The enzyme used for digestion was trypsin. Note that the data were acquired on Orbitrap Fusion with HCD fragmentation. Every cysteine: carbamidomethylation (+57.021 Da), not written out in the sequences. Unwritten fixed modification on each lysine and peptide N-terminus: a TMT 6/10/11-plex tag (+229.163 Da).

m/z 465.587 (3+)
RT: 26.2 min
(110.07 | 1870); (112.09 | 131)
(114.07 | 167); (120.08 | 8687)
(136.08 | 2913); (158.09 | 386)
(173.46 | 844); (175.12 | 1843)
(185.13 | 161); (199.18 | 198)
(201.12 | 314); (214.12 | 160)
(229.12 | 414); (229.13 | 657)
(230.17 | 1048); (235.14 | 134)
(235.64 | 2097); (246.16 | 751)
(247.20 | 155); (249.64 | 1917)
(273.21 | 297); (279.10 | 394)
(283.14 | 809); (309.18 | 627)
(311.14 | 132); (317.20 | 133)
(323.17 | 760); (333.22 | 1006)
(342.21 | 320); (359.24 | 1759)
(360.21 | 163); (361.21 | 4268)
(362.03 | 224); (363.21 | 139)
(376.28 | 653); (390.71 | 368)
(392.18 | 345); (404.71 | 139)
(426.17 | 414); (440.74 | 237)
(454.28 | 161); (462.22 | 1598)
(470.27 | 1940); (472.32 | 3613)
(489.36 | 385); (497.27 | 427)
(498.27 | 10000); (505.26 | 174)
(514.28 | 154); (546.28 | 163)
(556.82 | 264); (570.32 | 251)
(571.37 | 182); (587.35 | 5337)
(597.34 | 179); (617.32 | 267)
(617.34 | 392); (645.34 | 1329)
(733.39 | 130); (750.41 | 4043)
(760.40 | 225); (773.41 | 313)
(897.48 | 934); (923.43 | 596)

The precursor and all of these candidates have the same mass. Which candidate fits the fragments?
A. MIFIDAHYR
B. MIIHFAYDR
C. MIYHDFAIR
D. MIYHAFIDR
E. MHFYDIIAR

MHFYDIIAR, option E. b and y ions with a match: 3 for A, 2 for B, 3 for C, 2 for D and 15 for E.

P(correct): 0.99
Peak labels: H immonium = 110.07; R-NH3 immonium = 112.09; F immonium = 120.08; Y immonium = 136.08; y1-NH3 = 158.09; y1 = 175.12; int(IA) = 185.13; int(DI-CO) = 201.12; int(DI) = 229.12; y2-NH3 = 229.13; whole tag = 230.17; y2 = 246.16; b2++ = 249.64; int(YD) = 279.10; int(FY-CO) = 283.14; int(FY) = 311.14; b3++ = 323.17; a1 = 333.22; y3-NH3 = 342.21; y3 = 359.24; b1 = 361.21; int(YDI) = 392.18; b4++ = 404.71; int(FYD) = 426.17; b5++ = 462.22; a2 = 470.27; y4 = 472.32; b2 = 498.27; int(YDII) = 505.26; y5-NH3 = 570.32; y5 = 587.35; a3 = 617.34; b3 = 645.34; y6-NH3 = 733.39; y6 = 750.41; y7 = 897.48; b5 = 923.43